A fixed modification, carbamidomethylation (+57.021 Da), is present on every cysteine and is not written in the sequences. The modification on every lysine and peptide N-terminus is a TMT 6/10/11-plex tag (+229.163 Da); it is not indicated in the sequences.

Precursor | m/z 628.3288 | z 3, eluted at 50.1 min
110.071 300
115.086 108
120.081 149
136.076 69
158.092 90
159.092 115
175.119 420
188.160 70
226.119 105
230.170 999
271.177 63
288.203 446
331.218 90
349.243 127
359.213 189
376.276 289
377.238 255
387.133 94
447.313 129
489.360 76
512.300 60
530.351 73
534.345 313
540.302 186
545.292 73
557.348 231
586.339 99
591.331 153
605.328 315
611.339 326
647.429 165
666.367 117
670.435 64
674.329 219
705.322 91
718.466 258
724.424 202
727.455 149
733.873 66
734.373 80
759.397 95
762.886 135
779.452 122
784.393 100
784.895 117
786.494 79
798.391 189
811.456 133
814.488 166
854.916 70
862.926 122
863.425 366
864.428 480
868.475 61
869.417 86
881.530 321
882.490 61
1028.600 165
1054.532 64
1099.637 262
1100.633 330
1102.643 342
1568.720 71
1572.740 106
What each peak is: 175.119 y1; 288.203 y2; 674.329 y5; 762.886 y9^2+; 359.213 b1; 545.292 b2; 705.322 b3; 605.328 b5^2+; 733.873 b7^2+; 798.391 b8^2+; 158.092 y1-NH3; 271.177 y2-NH3; 331.218 a1; 387.133 internal-PCE; 120.081 F immonium; 159.092 W immonium; 230.170 whole tag; 734.373 b7^2+ 13C
Potential peptides:
1. EWCFKPCEIR | 0.99
Mods: only the fixed ones | Calculated mass: 1881.9635 Da | Precursor mass error: +0.5 ppm | Explained intensity: 33% | Cleavages seen: 7 of 9 | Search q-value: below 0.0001 | Measured neutral mass: 1881.965 Da | Residues whose order the peaks leave open: F4-K5, P6-C7

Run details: The sample is from Mus musculus. Sample details: strain: C57BL/6N; sex: male and female mixed in TMT set. Protease: trypsin. Acquired on Orbitrap Exploris 240 with HCD.